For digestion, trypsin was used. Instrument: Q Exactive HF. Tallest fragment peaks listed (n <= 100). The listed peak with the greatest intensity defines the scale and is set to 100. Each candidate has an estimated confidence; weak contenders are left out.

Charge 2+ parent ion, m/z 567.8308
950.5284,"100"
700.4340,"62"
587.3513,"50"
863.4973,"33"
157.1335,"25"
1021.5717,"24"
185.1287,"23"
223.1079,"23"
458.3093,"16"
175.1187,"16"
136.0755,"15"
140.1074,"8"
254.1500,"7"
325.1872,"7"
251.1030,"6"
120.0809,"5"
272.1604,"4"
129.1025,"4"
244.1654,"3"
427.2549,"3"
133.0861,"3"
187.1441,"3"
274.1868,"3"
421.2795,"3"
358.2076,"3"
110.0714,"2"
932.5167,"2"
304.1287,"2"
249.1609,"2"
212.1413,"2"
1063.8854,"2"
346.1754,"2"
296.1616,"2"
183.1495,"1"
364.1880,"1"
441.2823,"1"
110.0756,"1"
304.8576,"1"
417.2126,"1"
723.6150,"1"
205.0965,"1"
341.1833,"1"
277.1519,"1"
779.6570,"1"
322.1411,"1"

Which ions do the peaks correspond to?
| m/z | ion |
|---|---|
| 175.1187 | y1 |
| 274.1868 | y2 |
| 458.3093 | y3 |
| 587.3513 | y4 |
| 700.4340 | y5 |
| 863.4973 | y6 |
| 950.5284 | y7 |
| 1021.5717 | y8 |
| 185.1287 | b2 |
| 272.1604 | b3 |
| 441.2823 | y3-17 |
| 932.5167 | y7-18 |
| 254.1500 | b3-18 |
| 417.2126 | b4-18 |
| 157.1335 | a2 |
| 244.1654 | a3 |
| 223.1079 | int(SY-28) |
| 249.1609 | int(YL-28) |
| 251.1030 | int(SY) |
| 277.1519 | int(YL) |
| 304.1287 | int(ASY-18) |
| 322.1411 | int(ASY) |
| 346.1754 | int(SYL-18) |
| 364.1880 | int(SYL) |
| 427.2549 | int(LEK[+56.0262]) |
| 136.0755 | imm Y |

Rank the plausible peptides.
* LASYLEK[+56.0262]VR - probable

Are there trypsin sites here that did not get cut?
Zero.

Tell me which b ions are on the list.
b2 and b3.

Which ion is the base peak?
The peak at m/z 950.5284 is the ion y7, which here means the last 7 residues (SYLEKVR), charge 1+.

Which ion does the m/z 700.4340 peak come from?
The annotation at m/z 700.4340 is y5, which stands for the last 5 residues (LEKVR), charge 1+.